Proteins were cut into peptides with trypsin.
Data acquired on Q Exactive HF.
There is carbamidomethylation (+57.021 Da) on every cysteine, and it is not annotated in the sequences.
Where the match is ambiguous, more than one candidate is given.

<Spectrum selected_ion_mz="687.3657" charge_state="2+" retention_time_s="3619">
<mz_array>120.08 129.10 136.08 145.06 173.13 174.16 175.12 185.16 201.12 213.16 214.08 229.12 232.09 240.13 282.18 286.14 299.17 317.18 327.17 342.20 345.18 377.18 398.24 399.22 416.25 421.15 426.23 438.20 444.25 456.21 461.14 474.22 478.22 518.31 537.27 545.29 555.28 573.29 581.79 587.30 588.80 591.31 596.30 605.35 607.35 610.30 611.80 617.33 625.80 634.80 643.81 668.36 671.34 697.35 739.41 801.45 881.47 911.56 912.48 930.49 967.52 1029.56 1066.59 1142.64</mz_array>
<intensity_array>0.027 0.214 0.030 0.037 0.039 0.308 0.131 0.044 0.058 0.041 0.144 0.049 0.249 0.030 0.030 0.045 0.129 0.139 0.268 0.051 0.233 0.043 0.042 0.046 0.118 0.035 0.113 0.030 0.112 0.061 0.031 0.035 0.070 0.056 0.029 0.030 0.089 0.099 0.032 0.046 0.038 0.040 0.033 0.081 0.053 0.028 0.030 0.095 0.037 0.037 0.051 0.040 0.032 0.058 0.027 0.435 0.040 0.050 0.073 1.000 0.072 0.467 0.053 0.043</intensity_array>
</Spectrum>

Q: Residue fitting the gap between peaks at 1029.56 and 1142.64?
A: Here the gap is 113.08, a match for leucine or isoleucine (L/I) with its residue mass of 113.08.

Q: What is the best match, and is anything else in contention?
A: SGSLVELPITSDR
Confidence: 0.99
Other possibilities: n/a

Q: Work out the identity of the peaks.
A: 145.06: b2, 173.13: int. SL-CO, 175.12: y1, 185.16: int. LV-CO, 201.12: int. SL, 213.16: int. LV, 214.08: b3-H2O, 229.12: int. VE, 232.09: b3, 317.18: a4, 327.17: b4-H2O, 342.20: int. LVE, 345.18: b4, 377.18: y3, 399.22: int. PITS, 416.25: a5, 426.23: b5-H2O, 444.25: b5, 478.22: y4, 545.29: a6, 555.28: b6-H2O, 573.29: b6, 591.31: y5, 668.36: b7-H2O, 671.34: y6-NH3, 801.45: y7, 912.48: y8-H2O, 930.49: y8, 1029.56: y9, 1142.64: y10

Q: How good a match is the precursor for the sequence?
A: That is an error of -2.2 ppm, since the calculated m/z is 687.3672.